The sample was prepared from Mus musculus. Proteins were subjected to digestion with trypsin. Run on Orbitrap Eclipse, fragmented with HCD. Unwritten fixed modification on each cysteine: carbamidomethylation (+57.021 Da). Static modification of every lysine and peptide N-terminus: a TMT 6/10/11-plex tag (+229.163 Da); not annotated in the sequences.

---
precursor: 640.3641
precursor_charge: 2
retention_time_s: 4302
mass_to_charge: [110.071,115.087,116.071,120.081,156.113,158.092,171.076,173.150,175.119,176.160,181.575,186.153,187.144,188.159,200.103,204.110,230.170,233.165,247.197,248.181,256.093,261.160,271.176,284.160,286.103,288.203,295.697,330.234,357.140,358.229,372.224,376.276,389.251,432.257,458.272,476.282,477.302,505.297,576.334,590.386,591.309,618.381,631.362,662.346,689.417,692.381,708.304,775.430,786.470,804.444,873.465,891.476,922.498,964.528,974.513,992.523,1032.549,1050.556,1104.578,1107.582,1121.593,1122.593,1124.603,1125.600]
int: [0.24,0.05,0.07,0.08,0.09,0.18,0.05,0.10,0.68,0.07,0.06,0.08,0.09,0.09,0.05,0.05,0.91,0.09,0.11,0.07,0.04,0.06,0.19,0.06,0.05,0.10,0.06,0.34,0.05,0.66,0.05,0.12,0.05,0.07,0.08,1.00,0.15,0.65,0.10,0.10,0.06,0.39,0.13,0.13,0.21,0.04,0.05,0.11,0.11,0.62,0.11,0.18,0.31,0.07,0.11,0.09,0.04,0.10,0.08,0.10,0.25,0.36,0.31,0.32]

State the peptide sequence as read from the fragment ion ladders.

Neutral mass 1278.714 Da (precursor m/z 640.3641, 2+).

Here is the y series, read from the C-terminus and starting from water plus a proton (19.018):
y1 175.119: +156.101 = R
y2 288.203: +113.084 = L/I
y3 389.251: +101.048 = T
y4 476.282: +87.031 = S
y5 591.309: +115.027 = D
y6 662.346: +71.037 = A
y7 775.430: +113.084 = L/I
y8 922.498: +147.068 = F
Taking the last y ion from MH+ leaves 357.22 = Q with the terminal +229.16

Beginning at a proton (1.007), read the b ions from the N-terminus:
b1 358.229: +357.222 = Q with the terminal +229.16
b2 505.297: +147.068 = F
b3 618.381: +113.084 = L/I
b4 689.417: +71.036 = A
b5 804.444: +115.027 = D
b6 891.476: +87.032 = S
b7 992.523: +101.047 = T
Subtract the last b ion from the whole peptide (MH+, less water): 269.19 = a mass that would fit L/I + R

Match = QFIADSTLR, mass (calc.) = 1278.713 Da. Note that the steps do not separate L from I.

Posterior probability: 99%
Peak annotations: y4+ 476.282; whole tag 230.170; y1+ 175.119; b1+ 358.229; b2+ 505.297; b5+ 804.444; b3+ 618.381; a1+ 330.234; y8+ 922.498; b4+ 689.417; y2-NH3+ 271.176; y1-NH3+ 158.092; b6+ 891.476; a2+ 477.302; precursor-H2O++ 631.362; y6+ 662.346; b6-H2O+ 873.465; y7+ 775.430; b7-H2O+ 974.513; y2+ 288.203; a3+ 590.386; internal FI-CO 233.165; b7+ 992.523; y4-H2O+ 458.272; Imm-F 120.081; a7+ 964.528; y5+ 591.309; internal FI 261.160; y3+ 389.251; y3-NH3+ 372.224